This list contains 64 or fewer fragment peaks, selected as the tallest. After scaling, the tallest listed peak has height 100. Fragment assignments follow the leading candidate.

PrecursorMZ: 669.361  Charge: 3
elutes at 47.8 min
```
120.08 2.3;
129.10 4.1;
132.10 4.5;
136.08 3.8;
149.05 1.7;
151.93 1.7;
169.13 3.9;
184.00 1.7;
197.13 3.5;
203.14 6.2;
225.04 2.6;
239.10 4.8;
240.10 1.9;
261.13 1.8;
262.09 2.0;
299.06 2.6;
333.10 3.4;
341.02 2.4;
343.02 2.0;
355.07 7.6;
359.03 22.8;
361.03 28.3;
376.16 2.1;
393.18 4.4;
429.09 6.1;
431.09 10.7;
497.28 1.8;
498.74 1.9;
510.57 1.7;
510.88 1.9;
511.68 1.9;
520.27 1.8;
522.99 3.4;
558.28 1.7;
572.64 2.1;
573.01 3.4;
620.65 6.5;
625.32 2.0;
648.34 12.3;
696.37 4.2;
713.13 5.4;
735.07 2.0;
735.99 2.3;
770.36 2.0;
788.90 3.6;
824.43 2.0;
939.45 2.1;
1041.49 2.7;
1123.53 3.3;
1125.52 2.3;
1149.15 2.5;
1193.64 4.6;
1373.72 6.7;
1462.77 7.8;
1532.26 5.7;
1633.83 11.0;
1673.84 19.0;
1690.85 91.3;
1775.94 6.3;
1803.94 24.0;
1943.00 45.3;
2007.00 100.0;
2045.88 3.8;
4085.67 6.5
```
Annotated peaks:
132.10	y1
203.14	y2
497.28	b10++
696.37	b14++
1462.77	b15
788.90	b16++
1633.83	b17
1690.85	b18
1803.94	b19
1373.72	b14-H2O
1673.84	b18-NH3
1775.94	a19
Sequence: PPRDSKGLAAAEPTANGGLAL (fairly confident)
Formula: C86H144N26O29; Theoretical neutral mass: 2005.0593 Da; Matched intensity: 34%; Bonds covered: 8 of 20; Protein match: Neutral amino acid transporter B(0) (SLC1A5, Q15758); Residues: 5-25; Neutral mass: 2005.061 Da

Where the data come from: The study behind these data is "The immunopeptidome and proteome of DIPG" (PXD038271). Source species: Homo sapiens. Immunopeptidomics of patient-derived diffuse intrinsic pontine glioma (DIPG) cell lines to find HLA class I-presented peptide targets for immunotherapy. Four HLA-A*02:01-positive cell lines were lysed and HLA complexes captured sequentially, first with the anti-HLA-A2 antibody BB7.2, then with the pan class I antibody W6/32, giving one run per antibody per line. Cell pellets lysed in IGEPAL buffer; serial immunoaffinity capture (BB7.2 then W6/32); acid elution, 5 kDa filter, C18 desalting, iRT spike; nanoLC-MS/MS on Q Exactive Plus, DDA, HCD. The sample: strain: SU-DIPG35; material: cultured cells; health: diffuse intrinsic pontine glioma; medium: tumor stem medium; extract: HLA-A2 peptide pull-down (BB7.2); method: Q Exactive Plus, nanoLC-MS/MS DDA. Digestion protocol: none (no protease).